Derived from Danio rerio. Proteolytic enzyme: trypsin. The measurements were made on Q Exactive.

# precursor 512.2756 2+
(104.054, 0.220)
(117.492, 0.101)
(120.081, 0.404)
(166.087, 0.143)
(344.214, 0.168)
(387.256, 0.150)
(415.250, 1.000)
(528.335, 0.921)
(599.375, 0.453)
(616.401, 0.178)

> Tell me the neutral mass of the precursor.
1022.537 Da, i.e. (m/z − 1.00728) × 2.

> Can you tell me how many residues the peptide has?
Residues: 7.

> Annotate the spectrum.
- 166.087: y1
- 344.214: b1
- 415.250: b2
- 528.335: b3
- 599.375: b4
- 387.256: a2
- 104.054: immonium M
- 120.081: immonium F

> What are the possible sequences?
(+229.16)-NALAQMF
Probability correct: 98%
Could also be: n/a

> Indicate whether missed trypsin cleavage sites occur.
Missed cleavages: none.

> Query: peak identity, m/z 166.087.
m/z 166.087 is identified as y1, representing the last residue (F), charge 1+.